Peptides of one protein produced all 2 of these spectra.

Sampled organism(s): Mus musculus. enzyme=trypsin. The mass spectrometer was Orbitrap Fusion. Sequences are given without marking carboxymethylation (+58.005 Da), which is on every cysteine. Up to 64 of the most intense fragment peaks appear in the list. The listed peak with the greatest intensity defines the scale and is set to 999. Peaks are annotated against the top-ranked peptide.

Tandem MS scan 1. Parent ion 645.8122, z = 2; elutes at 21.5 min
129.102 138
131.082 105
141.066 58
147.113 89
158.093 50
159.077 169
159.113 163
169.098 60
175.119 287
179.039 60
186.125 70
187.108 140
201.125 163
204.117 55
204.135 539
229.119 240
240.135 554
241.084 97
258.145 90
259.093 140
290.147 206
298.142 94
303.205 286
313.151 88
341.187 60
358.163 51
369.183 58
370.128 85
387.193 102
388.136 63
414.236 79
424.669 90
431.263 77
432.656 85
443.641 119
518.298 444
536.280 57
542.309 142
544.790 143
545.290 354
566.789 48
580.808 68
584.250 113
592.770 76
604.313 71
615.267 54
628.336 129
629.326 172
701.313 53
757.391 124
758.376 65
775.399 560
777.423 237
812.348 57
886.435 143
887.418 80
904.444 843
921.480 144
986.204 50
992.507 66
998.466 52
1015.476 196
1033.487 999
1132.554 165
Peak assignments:
ion	m/z
y1	147.113
y2	204.135
y3	303.205
y4	431.263
y5	518.298
y7	775.399
y8	904.444
y9	1033.487
y10	1132.554
b2	159.077
b3	258.145
b4	387.193
y1-H2O	129.102
y2-H2O	186.125
y2-NH3	187.108
y4-NH3	414.236
y6-NH3	629.326
y7-H2O	757.391
y7-NH3	758.376
y8-H2O	886.435
y8-NH3	887.418
y9-H2O	1015.476
b2-H2O	141.066
b3-H2O	240.135
b4-H2O	369.183
a2	131.082
int(VE-CO)	201.125
int(VE)	229.119
int(EE-H2O)	241.084
int(EE)	259.093
int(VEE)	358.163
int(EEE-H2O)	370.128
int(EEE)	388.136
Proposed peptides:
  ASVEEEQSQVGK 99%

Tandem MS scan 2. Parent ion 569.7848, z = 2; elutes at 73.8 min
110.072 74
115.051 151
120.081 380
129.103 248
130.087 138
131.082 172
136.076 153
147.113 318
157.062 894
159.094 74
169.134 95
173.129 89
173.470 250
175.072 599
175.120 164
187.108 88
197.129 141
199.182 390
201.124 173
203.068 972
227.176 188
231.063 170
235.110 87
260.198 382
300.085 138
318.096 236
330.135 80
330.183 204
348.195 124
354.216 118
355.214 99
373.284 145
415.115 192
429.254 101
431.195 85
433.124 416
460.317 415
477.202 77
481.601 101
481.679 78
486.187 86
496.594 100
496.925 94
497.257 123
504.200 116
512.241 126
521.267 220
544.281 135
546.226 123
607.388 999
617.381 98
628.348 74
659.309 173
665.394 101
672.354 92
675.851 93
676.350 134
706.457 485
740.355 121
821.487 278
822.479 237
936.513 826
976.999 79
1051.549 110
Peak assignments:
ion	m/z
y1	147.113
y2	260.198
y3	373.284
y4	460.317
y5	607.388
y6	706.457
y7	821.487
y8	936.513
y9	1051.549
b2	203.068
b3	318.096
b4	433.124
y1-H2O	129.103
y1-NH3	130.087
b3-H2O	300.085
b4-H2O	415.115
a2	175.072
int(SI-CO)	173.129
int(II-CO)	199.182
int(SI)	201.124
int(II)	227.176
int(DD)	231.063
int(FS)	235.110
int(DDV)	330.135
int(FSI-H2O)	330.183
int(FSI)	348.195
int(DDVF)	477.202
imm. F	120.081
Proposed peptides:
  SDDDVFSIIK 99%

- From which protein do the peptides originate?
  GTPase IMAP family member 8 (Gimap8, Q75N62).

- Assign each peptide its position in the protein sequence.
  SDDDVFSIIK (377-386), ASVEEEQSQVGK (440-451).

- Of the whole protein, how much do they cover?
  The peptides include 22 of the 688 residues of the protein (3%).